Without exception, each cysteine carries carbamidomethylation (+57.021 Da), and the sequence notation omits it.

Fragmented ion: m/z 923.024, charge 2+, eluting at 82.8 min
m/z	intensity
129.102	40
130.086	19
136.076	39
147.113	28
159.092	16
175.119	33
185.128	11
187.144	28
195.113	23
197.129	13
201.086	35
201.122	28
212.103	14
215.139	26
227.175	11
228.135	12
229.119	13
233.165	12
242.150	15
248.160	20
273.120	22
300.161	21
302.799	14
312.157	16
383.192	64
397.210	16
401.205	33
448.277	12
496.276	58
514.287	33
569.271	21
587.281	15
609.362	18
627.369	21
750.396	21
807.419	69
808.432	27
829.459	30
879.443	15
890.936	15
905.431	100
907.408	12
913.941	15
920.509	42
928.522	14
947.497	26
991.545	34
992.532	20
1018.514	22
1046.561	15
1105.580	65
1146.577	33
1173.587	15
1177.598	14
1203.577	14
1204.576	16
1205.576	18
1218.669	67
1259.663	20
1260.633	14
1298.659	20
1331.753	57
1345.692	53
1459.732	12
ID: AEVTIIINALGSNTSLTK (0.99)
Mods: none; Matched intensity: 54%; Backbone bonds with an ion: 13 of 17; Protein match: F-actin-uncapping protein LRRC16A (Carmil1, Q6EDY6); Protein positions: 562-579; Protein's organism: Mus musculus; Measured neutral mass: 1844.033 Da; Residues the ladder does not order: A1-E2, S12-T14, S15-L16
Explained peaks: y(1)-H2O+ (129.102), y(1)-NH3+ (130.086), y(1)+ (147.113), internal AL (185.128), internal TI-CO (187.144), internal TI-H2O (197.129), b(2)+ (201.086), internal VT (201.122), internal TI (215.139), internal II (227.175), internal IN (228.135), internal EV (229.119), internal ALG (242.150), y(2)+ (248.160), b(3)+ (300.161), b(4)-H2O+ (383.192), b(4)+ (401.205), y(4)+ (448.277), y(10)++ (496.276), b(5)+ (514.287), b(6)-H2O+ (609.362), b(6)+ (627.369), y(7)+ (750.396), y(8)+ (807.419), y(9)+ (920.509), y(10)+ (991.545), y(11)+ (1105.580), y(12)+ (1218.669), y(13)+ (1331.753)

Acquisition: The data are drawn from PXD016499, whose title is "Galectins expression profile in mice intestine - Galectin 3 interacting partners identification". The material is from Mus musculus. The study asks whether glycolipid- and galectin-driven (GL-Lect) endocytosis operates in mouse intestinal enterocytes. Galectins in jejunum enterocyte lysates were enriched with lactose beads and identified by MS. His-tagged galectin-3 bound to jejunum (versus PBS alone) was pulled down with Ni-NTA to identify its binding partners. Digestion protease: trypsin. MS/MS fragmentation: HCD.